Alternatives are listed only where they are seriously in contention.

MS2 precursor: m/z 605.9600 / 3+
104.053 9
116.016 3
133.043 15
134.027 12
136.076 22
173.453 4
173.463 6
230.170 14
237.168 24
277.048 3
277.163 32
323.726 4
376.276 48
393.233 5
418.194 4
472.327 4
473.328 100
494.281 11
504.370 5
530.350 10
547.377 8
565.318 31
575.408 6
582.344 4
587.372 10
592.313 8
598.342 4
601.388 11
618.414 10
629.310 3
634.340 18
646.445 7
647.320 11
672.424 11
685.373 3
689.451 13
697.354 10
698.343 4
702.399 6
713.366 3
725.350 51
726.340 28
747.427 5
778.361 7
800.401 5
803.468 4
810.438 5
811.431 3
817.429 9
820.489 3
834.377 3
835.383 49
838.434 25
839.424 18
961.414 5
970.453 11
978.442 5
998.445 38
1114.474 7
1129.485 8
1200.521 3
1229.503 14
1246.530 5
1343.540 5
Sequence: no confident match

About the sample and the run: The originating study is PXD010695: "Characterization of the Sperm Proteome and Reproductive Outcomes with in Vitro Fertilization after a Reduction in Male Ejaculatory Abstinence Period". The sample material stems from Homo sapiens. Experimental condition: material: sperm from semen; clinical group: normal. Proteolysis: trypsin. Acquisition: HCD on Orbitrap Fusion.